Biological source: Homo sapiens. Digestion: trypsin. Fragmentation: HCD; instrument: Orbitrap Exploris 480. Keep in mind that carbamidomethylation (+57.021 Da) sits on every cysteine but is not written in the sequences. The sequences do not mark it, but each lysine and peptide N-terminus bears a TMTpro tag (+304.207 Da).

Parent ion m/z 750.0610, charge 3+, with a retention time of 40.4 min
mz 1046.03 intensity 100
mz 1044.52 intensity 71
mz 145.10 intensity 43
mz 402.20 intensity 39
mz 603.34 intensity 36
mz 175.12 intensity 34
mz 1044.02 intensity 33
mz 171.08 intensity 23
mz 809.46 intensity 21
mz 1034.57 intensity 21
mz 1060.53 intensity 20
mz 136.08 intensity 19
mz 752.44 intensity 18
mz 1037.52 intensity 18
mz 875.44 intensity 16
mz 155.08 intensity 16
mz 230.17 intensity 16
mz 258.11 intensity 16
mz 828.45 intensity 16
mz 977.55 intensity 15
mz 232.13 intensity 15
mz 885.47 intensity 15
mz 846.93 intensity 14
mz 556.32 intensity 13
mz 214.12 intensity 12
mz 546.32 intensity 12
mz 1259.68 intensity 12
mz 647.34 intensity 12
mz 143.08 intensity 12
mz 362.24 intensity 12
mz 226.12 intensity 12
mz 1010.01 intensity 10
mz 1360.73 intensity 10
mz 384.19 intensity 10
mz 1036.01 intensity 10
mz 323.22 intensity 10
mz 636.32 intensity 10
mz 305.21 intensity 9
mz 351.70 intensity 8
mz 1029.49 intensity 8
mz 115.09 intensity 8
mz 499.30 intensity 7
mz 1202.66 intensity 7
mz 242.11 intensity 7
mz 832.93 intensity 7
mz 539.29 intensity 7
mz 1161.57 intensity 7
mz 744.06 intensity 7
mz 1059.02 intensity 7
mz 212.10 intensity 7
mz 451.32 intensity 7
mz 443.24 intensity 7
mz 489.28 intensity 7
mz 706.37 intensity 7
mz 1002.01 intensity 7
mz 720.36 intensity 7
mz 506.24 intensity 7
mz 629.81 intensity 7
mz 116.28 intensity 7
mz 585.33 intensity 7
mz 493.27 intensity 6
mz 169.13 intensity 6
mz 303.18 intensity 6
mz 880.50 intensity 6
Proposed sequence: S(-18.01)GDRGETGPAGPAGPVGPVGAR
How sure: possible
Other contenders: SGD(-18.01)RGETGPAGPAGPVGPVGAR (possible)
Labelled peaks under the best match:
175.12 y1
226.12 int GPA
303.18 y3
305.21 intact tag
351.70 b4^2
489.28 y11^2
499.30 y5
539.29 y6-NH3
556.32 y6
636.32 b11^2
720.36 b13^2
744.06 prec-H2O^3
752.44 y8
809.46 y9
846.93 b16^2
875.44 b17^2
880.50 y10
977.55 y11
1002.01 b20^2
1029.49 b8-NH3
1034.57 y12
1202.66 y14
1259.68 y15
1360.73 y16